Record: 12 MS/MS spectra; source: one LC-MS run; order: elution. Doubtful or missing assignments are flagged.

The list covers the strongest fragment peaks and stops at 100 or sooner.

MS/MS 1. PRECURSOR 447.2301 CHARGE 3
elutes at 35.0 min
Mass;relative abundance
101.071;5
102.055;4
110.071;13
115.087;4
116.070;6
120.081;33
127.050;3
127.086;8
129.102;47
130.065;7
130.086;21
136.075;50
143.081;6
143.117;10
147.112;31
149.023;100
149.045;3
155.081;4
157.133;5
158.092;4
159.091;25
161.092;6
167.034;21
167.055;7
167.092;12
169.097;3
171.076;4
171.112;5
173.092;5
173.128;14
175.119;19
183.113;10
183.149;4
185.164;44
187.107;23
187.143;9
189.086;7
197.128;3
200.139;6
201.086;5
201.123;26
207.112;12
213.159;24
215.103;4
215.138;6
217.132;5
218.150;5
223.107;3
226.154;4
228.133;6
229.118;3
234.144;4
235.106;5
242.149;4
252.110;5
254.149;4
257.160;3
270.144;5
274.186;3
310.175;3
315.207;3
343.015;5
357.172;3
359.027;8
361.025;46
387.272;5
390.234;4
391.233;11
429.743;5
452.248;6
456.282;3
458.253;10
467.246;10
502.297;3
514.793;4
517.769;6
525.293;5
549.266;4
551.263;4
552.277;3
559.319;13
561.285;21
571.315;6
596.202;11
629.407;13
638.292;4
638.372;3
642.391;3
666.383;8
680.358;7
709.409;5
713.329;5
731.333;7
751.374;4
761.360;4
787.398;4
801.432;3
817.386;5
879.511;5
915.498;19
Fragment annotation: 147.112 y1, 391.233 y3, 551.263 y4, 638.292 y5, 751.374 y6, 201.123 b2, 129.102 y1-H2O, 130.086 y1-NH3, 183.113 b2-H2O, 173.128 a2, 120.081 imm. F
Possible peptides:
* LSTVM[+57.0215]LSC[+57.0215]PFK, probability 15%
* [+57.0215]-LSTVMLSC[+57.0215]PFK, probability 5%

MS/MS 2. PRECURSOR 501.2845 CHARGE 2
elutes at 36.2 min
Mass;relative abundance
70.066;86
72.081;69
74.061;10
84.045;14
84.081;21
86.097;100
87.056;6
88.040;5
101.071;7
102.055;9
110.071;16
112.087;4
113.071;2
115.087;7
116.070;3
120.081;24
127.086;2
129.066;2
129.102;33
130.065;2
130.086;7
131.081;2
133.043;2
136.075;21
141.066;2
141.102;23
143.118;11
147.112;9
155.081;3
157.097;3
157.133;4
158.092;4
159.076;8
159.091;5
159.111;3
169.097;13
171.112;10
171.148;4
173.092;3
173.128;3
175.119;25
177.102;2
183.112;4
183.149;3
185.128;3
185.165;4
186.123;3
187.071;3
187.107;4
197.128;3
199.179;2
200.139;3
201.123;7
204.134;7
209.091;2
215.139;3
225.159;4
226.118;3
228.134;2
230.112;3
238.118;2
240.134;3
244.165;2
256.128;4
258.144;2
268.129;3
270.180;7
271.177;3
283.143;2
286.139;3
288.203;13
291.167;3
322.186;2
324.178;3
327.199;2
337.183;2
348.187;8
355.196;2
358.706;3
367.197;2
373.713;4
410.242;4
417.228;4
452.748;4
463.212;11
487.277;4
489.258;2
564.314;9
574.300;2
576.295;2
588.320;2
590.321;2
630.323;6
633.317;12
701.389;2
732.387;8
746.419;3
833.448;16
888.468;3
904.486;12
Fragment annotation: 147.112 y1, 204.134 y2, 291.167 y3, 348.187 y4, 463.212 y5, 576.295 y6, 633.317 y7, 732.387 y8, 888.468 y10, 171.112 b2, 270.180 b3, 129.102 y1-H2O, 130.086 y1-NH3, 186.123 y2-H2O, 187.107 y2-NH3, 143.118 a2, 286.139 GLN[+0.9840] internal, 72.081 imm. V, 84.081 imm. K-NH3, 86.097 imm. L/I
Possible peptides:
* IGVVGLN[+0.9840]GSGK, probability 99%
Mods: deamidation on N7; Molecular formula: C43H76N12O15; Theoretical neutral mass: 1000.5553 Da; Error: -0.9 ppm; Protein match: ABC transporter domain-containing protein (PHATRDRAFT_41857, B7FUW2); Species: Phaeodactylum tricornutum

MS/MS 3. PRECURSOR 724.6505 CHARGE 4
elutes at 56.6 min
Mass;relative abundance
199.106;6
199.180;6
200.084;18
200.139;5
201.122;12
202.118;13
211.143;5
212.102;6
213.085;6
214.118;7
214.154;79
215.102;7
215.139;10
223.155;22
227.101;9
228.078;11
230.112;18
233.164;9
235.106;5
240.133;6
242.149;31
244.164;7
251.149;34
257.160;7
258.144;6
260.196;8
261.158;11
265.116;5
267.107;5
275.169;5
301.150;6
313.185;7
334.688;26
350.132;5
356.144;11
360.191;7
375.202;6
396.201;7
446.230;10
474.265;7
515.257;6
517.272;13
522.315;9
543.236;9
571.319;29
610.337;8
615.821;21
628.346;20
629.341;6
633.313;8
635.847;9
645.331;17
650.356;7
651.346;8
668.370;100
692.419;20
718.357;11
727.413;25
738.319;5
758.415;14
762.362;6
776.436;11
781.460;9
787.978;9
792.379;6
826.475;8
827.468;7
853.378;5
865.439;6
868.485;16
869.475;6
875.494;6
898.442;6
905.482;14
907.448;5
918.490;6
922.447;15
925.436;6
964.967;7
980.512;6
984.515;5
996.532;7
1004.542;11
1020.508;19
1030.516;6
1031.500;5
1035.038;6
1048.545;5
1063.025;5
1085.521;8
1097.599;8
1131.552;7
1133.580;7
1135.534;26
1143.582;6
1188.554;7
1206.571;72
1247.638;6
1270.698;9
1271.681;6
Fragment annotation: 474.265 y4, 571.319 y5, 668.370 y6, 334.688 y6^2, 781.460 y7, 868.485 y8, 996.532 y9, 1097.599 y10, 984.515 y18^2, 1035.038 y19^2, 251.149 b2, 515.257 b4, 628.346 b5, 727.413 b6, 826.475 b7, 650.356 y6-H2O, 651.346 y6-NH3, 918.490 y17-NH3^2, 396.201 b3-H2O, 610.337 b5-H2O, 1048.545 b19-H2O^2, 223.155 a2
Possible peptides:
* HLYTLVVTDAEKADKLTQSLPPGLER as its M+1 isotope, probability 99%
Mods: none; Molecular formula: C129H212N34O41; Theoretical neutral mass: 2893.5549 Da; Protein match: 60S ribosomal protein L38 (PTTT1_LOCUS52155, A0A8J9T735); Species: Phaeodactylum tricornutum

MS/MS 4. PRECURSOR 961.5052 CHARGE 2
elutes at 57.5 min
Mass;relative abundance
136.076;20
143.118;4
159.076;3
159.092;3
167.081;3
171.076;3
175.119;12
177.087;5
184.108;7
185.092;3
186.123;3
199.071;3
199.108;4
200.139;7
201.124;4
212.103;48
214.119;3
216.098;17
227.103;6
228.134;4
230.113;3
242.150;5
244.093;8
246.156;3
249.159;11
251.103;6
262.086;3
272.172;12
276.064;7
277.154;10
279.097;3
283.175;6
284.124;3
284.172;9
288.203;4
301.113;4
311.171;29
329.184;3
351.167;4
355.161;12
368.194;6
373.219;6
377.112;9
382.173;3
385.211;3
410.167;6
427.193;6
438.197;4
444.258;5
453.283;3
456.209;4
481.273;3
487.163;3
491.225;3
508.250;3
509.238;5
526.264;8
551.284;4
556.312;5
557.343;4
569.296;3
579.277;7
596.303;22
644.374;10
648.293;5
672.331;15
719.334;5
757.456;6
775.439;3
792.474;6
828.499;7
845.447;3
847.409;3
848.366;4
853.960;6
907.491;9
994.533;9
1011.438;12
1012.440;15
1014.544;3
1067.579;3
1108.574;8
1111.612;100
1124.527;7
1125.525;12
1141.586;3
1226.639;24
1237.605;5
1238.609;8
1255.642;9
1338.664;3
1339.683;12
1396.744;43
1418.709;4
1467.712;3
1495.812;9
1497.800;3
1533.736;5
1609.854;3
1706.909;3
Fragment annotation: 175.119 y1, 272.172 y2, 373.219 y3, 444.258 y4, 557.343 y5, 644.374 y6, 757.456 y7, 828.499 y8, 1111.612 y10, 556.312 y10^2, 1226.639 y11, 1396.744 y13, 1495.812 y14, 1609.854 y15, 1706.909 y16, 853.960 y16^2, 216.098 b2, 427.193 b4, 526.264 b5, 845.447 y16-NH3^2, 199.071 b2-NH3, 410.167 b4-NH3, 508.250 b5-H2O, 509.238 b5-NH3, 311.171 PNV internal, 355.161 PE[+57.0215]A internal, 368.194 PNVG internal, 385.211 VGLD internal, 596.303 PNVGLD internal
Possible peptides:
* TNPNVGLDPE[+57.0215]ALSLATPR, probability 75%

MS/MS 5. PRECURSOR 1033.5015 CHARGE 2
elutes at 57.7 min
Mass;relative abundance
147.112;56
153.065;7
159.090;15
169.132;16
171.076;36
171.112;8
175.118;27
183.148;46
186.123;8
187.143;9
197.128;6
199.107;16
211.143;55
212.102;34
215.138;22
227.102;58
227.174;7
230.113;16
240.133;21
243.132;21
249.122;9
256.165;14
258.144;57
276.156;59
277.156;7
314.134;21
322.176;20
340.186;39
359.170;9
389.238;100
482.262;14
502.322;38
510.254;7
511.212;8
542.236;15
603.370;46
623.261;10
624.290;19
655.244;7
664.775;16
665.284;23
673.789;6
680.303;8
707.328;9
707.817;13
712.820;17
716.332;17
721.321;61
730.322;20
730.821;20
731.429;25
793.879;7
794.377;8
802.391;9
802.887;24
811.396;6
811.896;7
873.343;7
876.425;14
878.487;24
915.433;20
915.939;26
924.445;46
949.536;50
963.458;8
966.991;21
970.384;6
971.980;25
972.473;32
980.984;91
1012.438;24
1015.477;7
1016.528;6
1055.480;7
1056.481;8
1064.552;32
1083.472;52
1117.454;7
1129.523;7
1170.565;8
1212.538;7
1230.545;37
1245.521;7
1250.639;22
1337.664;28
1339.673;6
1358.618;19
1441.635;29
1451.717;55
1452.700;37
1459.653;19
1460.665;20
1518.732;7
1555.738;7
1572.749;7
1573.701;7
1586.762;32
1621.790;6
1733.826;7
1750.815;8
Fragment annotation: 147.112 y1, 276.156 y2, 389.238 y3, 502.322 y4, 603.370 y5, 731.429 y6, 878.487 y7, 949.536 y8, 1064.552 y9, 1250.639 y10, 1337.664 y11, 1451.717 y13, 211.143 b2, 340.186 b3, 1117.454 b10, 258.144 y2-H2O, 811.396 y14-H2O^2, 322.176 b3-H2O, 183.148 a2, 314.134 PES internal, 159.090 imm. W, 811.896 y14-H2O^2 isotope
Possible peptides:
* LPESM[+57.0215]GGSWDAFQTILEK, probability 65%

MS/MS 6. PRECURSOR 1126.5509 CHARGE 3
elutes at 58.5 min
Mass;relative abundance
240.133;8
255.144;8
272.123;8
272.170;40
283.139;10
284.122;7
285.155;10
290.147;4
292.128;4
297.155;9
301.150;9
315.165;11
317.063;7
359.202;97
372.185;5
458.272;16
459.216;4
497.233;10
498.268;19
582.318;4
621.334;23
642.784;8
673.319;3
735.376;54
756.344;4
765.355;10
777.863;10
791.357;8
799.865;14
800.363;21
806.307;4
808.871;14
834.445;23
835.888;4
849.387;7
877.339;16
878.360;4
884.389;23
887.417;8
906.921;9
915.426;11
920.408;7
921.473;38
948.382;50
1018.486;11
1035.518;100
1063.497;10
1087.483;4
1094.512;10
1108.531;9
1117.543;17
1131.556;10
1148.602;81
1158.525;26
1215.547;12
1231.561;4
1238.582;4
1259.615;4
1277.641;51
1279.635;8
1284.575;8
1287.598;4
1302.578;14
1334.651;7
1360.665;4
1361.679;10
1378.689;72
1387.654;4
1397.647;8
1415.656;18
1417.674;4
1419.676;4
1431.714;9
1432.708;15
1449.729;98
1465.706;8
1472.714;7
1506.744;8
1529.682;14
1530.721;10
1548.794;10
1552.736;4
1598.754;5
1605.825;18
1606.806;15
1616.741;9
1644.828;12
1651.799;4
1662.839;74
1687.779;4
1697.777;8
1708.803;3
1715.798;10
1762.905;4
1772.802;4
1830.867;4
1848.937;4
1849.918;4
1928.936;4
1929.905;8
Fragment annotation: 272.170 y2, 359.202 y3, 458.272 y4, 621.334 y5, 735.376 y6, 834.445 y7, 921.473 y8, 1035.518 y9, 1148.602 y10, 1277.641 y11, 1378.689 y12, 1449.729 y13, 1548.794 y14, 1605.825 y15, 1662.839 y16, 1848.937 y18, 272.123 b3, 877.339 b7, 948.382 b8, 1158.525 b10, 1215.547 b11, 1302.578 b12, 1415.656 b13, 1529.682 b14, 765.355 b14^2, 1616.741 b15, 808.871 b15^2, 1715.798 b16, 1772.802 b17, 915.426 b18^2, 1928.936 b19, 255.144 y2-NH3, 1018.486 y9-NH3, 1360.665 y12-H2O, 1361.679 y12-NH3, 1431.714 y13-H2O, 1432.708 y13-NH3, 1644.828 y16-H2O, 884.389 b8-CH4SO, 1238.582 b12-CH4SO, 1284.575 b12-H2O, 642.784 b12-H2O^2, 1397.647 b13-H2O, 1465.706 b14-CH4SO, 756.344 b14-H2O^2, 1552.736 b15-CH4SO, 799.865 b15-H2O^2, 800.363 b15-NH3^2, 1651.799 b16-CH4SO, 1697.777 b16-H2O, 849.387 b16-H2O^2, 906.921 b18-NH3^2, 1387.654 a13, 283.139 NSV-H2O internal, 285.155 GGVA internal, 297.155 SLN-H2O internal, 301.150 NSV internal, 315.165 SLN internal, 372.185 GSLN internal
Possible peptides:
* AAEYM[+15.9949]TH[+57.0215]APLGSLNSVGGVATEINSVNYVSPR, probability 70%

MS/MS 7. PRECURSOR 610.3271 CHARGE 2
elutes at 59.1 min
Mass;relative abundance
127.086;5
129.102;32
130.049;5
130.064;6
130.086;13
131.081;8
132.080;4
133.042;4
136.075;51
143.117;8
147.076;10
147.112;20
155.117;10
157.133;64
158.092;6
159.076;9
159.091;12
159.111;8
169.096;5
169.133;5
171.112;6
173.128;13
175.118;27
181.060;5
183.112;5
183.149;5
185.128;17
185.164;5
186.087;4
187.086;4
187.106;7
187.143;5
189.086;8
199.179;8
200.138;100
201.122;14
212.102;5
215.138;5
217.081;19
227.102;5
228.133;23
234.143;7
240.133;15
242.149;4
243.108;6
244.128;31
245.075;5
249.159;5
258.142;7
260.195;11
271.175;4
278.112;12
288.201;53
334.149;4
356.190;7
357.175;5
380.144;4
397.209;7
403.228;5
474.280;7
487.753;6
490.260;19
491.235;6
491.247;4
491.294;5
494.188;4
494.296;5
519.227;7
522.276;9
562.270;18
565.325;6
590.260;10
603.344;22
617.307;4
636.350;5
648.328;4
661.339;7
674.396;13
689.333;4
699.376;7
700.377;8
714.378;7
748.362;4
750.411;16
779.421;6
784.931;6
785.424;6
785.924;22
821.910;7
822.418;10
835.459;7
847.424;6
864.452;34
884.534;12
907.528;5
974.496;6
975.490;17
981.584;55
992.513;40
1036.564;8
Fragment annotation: 175.118 y1, 288.201 y2, 403.228 y3, 490.260 y4, 603.344 y5, 750.411 y6, 864.452 y7, 992.513 y8, 228.133 b2, 356.190 b3, 617.307 b5, 158.092 y1-NH3, 271.175 y2-NH3, 847.424 y7-NH3, 974.496 y8-H2O, 975.490 y8-NH3, 487.753 y8-H2O^2, 200.138 a2
Possible peptides:
* [+57.0215]-GLQNFISDLR, probability 70%

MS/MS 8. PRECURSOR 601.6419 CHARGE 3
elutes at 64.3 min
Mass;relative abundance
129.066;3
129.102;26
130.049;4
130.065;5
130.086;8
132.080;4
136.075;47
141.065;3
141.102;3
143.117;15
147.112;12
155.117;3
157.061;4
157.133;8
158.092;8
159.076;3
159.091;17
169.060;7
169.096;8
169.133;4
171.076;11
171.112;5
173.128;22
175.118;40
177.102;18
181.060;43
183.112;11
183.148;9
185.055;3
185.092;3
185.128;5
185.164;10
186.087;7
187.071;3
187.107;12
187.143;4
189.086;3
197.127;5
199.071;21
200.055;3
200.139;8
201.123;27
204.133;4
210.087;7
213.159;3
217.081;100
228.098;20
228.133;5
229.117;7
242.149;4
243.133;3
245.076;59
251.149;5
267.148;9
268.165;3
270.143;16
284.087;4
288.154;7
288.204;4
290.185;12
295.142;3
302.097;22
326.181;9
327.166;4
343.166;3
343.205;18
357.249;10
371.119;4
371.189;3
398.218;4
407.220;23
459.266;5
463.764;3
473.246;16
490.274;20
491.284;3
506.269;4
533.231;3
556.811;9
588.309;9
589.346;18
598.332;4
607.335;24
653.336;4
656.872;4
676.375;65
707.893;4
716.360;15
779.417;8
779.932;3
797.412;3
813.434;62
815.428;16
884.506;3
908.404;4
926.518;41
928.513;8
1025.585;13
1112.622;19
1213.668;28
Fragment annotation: 175.118 y1, 343.205 y3, 490.274 y4, 589.346 y5, 676.375 y6, 813.434 y7, 407.220 y7^2, 926.518 y8, 463.764 y8^2, 1025.585 y9, 1112.622 y10, 556.811 y10^2, 1213.668 y11, 607.335 y11^2, 656.872 y12^2, 779.417 y15^2, 245.076 b2, 302.097 b3, 158.092 y1-NH3, 326.181 y3-NH3, 473.246 y4-NH3, 398.218 y7-H2O^2, 598.332 y11-H2O^2, 284.087 b3-H2O, 371.119 b4-H2O, 217.081 a2, 141.102 PA-CO internal, 159.076 EG-CO internal, 169.060 EG-H2O internal, 169.096 PA internal, 171.076 ST-H2O internal, 173.128 TV-CO internal, 183.112 TV-H2O internal, 185.164 VL-CO internal, 187.071 EG internal, 187.107 SV internal, 189.086 ST internal, 201.123 TV internal, 213.159 VL internal, 251.149 LH internal, 270.143 STV-H2O internal, 288.154 STV internal
Possible peptides:
* DEGSTVTSVLHSVFPAR as its M+1 isotope, probability 99%
Mods: none; Molecular formula: C78H124N22O27; Theoretical neutral mass: 1800.9006 Da; Protein match: Eukaryotic translation initiation factor 3 subunit L (PHATRDRAFT_1874, B7FV13); Species: Phaeodactylum tricornutum

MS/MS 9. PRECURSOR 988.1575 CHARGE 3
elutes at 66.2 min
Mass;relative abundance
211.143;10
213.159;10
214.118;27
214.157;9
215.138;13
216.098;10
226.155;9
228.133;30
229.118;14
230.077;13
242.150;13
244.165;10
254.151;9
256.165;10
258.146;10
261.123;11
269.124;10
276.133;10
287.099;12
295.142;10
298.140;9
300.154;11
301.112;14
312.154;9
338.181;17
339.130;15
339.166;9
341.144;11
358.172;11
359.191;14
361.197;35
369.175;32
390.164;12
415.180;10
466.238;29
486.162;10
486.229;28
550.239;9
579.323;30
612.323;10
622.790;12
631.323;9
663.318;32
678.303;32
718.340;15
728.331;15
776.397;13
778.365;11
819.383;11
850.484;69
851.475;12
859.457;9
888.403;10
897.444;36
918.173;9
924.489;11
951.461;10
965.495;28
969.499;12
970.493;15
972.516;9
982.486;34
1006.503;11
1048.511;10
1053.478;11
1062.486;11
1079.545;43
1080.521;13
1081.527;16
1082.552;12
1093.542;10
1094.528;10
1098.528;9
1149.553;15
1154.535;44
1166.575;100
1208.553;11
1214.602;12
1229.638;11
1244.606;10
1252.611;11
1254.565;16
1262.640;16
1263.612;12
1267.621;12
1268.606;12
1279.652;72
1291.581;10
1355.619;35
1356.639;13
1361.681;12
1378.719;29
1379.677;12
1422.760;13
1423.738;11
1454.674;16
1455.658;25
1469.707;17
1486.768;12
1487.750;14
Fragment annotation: 338.181 y2, 466.238 y3, 579.323 y4, 850.484 y7, 965.495 y8, 1079.545 y9, 1166.575 y10, 1279.652 y11, 1378.719 y12, 229.118 b2, 718.340 b7, 1455.658 b13, 728.331 b13^2, 1149.553 y10-NH3, 1262.640 y11-NH3, 631.323 y11-H2O^2, 287.099 NDG internal
Possible peptides:
* LDPGPTHLDTC[+57.0215]TFQVLSNDGTILQYR as its M+1 isotope, probability 90%
Mods: carbamidomethylation on C11; Molecular formula: C129H201N35O43S; Theoretical neutral mass: 2960.4338 Da; Protein match: Uncharacterized protein (PHATRDRAFT_43322, B7FRV5); Species: Phaeodactylum tricornutum

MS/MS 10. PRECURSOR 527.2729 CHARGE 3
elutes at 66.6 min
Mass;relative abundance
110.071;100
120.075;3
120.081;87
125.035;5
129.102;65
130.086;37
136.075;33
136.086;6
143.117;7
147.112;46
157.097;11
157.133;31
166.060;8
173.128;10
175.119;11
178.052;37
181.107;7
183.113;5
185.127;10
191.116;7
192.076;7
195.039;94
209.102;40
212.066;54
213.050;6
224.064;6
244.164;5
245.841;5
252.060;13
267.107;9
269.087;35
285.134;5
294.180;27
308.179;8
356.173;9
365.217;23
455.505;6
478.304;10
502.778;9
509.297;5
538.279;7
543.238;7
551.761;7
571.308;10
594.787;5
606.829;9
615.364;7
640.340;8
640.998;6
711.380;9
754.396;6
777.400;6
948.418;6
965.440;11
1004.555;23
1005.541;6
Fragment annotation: 147.112 y1, 294.180 y2, 365.217 y3, 183.113 y3^2, 478.304 y4, 615.364 y5, 308.179 y5^2, 1004.555 y8, 502.778 y8^2, 571.308 y9^2, 606.829 y10^2, 212.066 b2, 269.087 b3, 965.440 b9, 551.761 b10^2, 129.102 y1-H2O, 130.086 y1-NH3, 195.039 b2-NH3, 252.060 b3-NH3, 948.418 b9-NH3, 543.238 b10-NH3^2, 157.097 GV internal, 157.133 LA-CO internal, 181.107 AH-CO internal, 185.127 LA internal, 209.102 AH internal, 267.107 EH internal, 285.134 HF internal, 356.173 AHF internal, 110.071 imm. H, 120.081 imm. F
Possible peptides:
* N[-17.0265]NGVAHFLEHLAFK, probability 35%
* NN[-17.0265]GVAHFLEHLAFK, probability 35%

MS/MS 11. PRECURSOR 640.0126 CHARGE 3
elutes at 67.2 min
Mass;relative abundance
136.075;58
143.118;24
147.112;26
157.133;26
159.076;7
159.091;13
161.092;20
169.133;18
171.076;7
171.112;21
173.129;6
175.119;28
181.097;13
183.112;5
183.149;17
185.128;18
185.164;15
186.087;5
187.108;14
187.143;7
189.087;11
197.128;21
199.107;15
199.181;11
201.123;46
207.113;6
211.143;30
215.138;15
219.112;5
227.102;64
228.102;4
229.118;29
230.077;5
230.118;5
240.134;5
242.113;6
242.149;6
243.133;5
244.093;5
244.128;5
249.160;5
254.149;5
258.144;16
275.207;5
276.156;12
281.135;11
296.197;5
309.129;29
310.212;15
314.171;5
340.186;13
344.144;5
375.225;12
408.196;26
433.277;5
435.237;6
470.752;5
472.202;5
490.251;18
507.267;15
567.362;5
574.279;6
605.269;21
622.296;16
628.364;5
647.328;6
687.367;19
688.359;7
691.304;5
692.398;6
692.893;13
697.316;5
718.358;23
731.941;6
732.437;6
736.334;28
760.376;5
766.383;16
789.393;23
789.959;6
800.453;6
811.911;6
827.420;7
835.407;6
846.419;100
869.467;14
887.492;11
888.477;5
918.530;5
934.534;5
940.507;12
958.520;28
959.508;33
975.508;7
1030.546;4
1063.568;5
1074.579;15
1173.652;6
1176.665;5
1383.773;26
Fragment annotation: 147.112 y1, 276.156 y2, 375.225 y3, 490.251 y4, 605.269 y5, 718.358 y6, 789.393 y7, 846.419 y8, 959.508 y9, 1030.546 y10, 189.087 b2, 574.279 b6, 687.367 b7, 800.453 b8, 887.492 b9, 958.520 b10, 258.144 y2-H2O, 507.267 y10-NH3^2, 171.076 b2-H2O, 242.113 b3-H2O, 869.467 b9-H2O, 435.237 b9-H2O^2, 940.507 b10-H2O, 470.752 b10-H2O^2, 161.092 a2, 242.149 AIG internal, 344.144 LDD internal
Possible peptides:
* TSAAKDILSAIGALDDVEK as its M+1 isotope, probability 99%
Mods: none; Molecular formula: C82H141N21O31; Theoretical neutral mass: 1916.0102 Da

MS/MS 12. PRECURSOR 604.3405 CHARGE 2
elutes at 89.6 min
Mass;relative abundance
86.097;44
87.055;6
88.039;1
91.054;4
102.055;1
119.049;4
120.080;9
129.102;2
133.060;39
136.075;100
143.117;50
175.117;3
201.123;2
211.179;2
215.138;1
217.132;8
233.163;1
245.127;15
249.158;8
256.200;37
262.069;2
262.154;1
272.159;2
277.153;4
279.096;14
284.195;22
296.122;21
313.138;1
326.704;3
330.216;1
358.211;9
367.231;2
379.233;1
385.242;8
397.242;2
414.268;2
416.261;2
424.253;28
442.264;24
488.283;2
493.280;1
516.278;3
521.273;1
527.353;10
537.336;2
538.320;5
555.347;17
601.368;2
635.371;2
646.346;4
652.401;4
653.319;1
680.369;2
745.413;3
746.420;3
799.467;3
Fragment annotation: 133.060 y1, 296.122 y2, 284.195 b2, 385.242 b3, 442.264 b4, 555.347 b5, 652.401 b6, 799.467 b7, 279.096 y2-NH3, 367.231 b3-H2O, 424.253 b4-H2O, 537.336 b5-H2O, 143.117 a1, 256.200 a2, 414.268 a4, 527.353 a5, 215.138 IT internal, 217.132 PF-CO internal, 245.127 PF internal, 249.158 LY-CO internal, 272.159 ITG internal, 277.153 LY internal, 358.211 LPF internal, 521.273 PFLY internal, 86.097 imm. L/I, 87.055 imm. N, 120.080 imm. F, 136.075 imm. Y
Possible peptides:
* [+57.0215]-LITGLPFLYN, probability 65%

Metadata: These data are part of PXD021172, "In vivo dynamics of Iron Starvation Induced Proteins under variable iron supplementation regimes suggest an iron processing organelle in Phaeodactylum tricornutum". organism=Phaeodactylum tricornutum. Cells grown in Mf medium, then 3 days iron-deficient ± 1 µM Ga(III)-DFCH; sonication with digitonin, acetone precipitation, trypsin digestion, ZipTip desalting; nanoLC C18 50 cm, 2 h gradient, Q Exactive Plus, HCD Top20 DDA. The sample: material: cells. The enzyme used for digestion was trypsin. MS instrument: Q Exactive Plus.